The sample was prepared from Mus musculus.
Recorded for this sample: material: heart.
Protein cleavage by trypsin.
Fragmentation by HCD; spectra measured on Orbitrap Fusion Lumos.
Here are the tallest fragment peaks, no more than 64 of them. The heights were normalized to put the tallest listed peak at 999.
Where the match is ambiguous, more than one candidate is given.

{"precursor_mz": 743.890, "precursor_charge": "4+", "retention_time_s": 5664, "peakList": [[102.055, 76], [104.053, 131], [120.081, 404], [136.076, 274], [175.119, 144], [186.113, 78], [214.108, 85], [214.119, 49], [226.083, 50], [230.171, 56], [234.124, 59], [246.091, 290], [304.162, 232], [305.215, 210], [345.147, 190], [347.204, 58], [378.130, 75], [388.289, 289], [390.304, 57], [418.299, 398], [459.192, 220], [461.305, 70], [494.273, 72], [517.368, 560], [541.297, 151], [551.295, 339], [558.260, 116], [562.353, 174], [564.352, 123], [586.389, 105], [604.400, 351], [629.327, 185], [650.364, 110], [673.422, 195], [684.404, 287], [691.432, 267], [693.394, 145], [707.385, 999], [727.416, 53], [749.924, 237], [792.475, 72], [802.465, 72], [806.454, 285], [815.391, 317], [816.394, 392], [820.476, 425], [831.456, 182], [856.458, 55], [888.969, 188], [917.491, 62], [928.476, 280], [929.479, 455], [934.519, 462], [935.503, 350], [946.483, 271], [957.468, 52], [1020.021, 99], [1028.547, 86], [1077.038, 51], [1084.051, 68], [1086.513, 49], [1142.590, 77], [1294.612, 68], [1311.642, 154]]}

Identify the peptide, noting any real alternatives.
#1 [TMTpro]-LVSSENFDDYMK[TMTpro]EVGVGFATR (99%)

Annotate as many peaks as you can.
Imm-E: 102.055
Imm-M: 104.053
Imm-F: 120.081
Imm-Y: 136.076
y1: 175.119
internal-GVG: 214.119
tag ion: 305.215
y3: 347.204
internal-FDD: 378.130
a1: 390.304
b1: 418.299
y4: 494.273
b2: 517.368
y5: 551.295
internal-K[TMTpro]E: 562.353
internal-MK[TMTpro]: 564.352
b3-18: 586.389
b3: 604.400
y6: 650.364
b4-18: 673.422
y10(2+): 684.404
b4: 691.432
internal-MK[TMTpro]E: 693.394
y7: 707.385
internal-YMK[TMTpro]: 727.416
y11(2+): 749.924
a5: 792.475
b5-18: 802.465
y8: 806.454
b5: 820.476
y12(2+): 831.456
internal-YMK[TMTpro]E: 856.458
y13(2+): 888.969
b6-17: 917.491
b6: 934.519
y9: 935.503
y14(2+): 946.483
y15(2+): 1020.021
y16(2+): 1077.038
b13(2+): 1084.051
b9-17: 1294.612
b9: 1311.642

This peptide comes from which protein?
Fatty acid-binding protein, adipocyte (Fabp4, P04117), residues 11 to 31.

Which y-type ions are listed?
y1, y3, y4, y5, y6, y7, y8, y9, y10, y11, y12, y13, y14, y15 and y16.

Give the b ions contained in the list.
b1, b2, b3, b4, b5, b6, b9 and b13.